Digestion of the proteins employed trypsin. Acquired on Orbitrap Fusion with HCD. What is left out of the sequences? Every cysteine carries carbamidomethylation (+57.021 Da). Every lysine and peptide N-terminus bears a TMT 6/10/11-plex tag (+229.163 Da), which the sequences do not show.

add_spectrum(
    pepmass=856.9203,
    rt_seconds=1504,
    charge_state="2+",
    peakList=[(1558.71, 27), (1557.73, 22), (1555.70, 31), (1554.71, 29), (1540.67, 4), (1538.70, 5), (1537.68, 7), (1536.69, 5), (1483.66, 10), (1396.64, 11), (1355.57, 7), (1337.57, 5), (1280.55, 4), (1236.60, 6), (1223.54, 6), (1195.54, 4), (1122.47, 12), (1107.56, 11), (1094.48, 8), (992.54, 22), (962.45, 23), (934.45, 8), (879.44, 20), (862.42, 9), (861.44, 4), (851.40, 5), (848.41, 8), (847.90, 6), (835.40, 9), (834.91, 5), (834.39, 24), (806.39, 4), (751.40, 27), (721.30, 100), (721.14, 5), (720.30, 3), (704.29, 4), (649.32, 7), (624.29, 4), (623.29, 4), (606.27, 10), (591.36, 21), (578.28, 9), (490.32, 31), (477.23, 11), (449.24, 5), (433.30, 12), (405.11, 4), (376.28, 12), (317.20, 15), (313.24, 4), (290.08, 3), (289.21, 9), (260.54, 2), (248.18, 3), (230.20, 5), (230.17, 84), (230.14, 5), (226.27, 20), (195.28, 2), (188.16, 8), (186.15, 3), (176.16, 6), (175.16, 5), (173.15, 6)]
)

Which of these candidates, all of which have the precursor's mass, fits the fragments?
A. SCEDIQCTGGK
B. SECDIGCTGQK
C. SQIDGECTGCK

Candidate A.

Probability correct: 0.99
Interpreted peaks: 721.30: b4, 230.17: cleaved tag, 490.32: y3, 751.40: y5, 834.39: b5, 962.45: b6, 992.54: y7, 591.36: y4, 879.44: y6, 317.20: b1, 376.28: y1, 1122.47: b7, 433.30: y2, 1396.64: y10, 477.23: b2, 1107.56: y8, 606.27: b3, 289.21: a1, 578.28: a3, 862.42: y6-NH3, 848.41: precursor-NH3^2, 934.45: a6, 1094.48: a7, 1236.60: y9, 449.24: a2, 1337.57: b10, 405.11: int CED, 806.39: a5, 861.44: y6-H2O, 1280.55: b9, 290.08: int CE